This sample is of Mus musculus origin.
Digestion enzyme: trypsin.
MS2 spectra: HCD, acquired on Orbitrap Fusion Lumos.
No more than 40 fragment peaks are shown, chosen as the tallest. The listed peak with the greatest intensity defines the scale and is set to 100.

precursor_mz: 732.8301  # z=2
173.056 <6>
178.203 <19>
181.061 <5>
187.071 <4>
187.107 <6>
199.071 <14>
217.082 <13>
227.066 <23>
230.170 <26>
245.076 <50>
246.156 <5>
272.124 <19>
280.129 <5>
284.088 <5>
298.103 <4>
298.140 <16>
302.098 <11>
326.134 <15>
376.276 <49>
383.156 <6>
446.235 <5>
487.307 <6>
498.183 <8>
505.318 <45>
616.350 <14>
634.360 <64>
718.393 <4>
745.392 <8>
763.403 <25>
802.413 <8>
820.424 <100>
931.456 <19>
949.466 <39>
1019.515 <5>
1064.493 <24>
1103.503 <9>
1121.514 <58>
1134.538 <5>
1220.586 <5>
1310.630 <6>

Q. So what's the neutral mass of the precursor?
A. 1463.646 Da, obtained as 2 × (m/z − 1.00728).

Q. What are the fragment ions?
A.
ion	m/z
y1	376.276
y2	505.318
y3	634.360
y4	763.403
y5	820.424
y6	949.466
y7	1064.493
y8	1121.514
y9	1220.586
b2	245.076
y2-H2O	487.307
y3-H2O	616.350
y4-H2O	745.392
y5-H2O	802.413
y6-H2O	931.456
y8-H2O	1103.503
b2-H2O	227.066
b3-H2O	326.134
b4-H2O	383.156
b5-H2O	498.183
a2	217.082
internal-GD	173.056
internal-EG	187.071
internal-DVG	272.124
internal-GDE-H2O	284.088
internal-GDE	302.098
cleaved tag	230.170

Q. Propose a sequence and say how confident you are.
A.
1. EDVGDEGEEEK(tmt) (almost certain, 99%)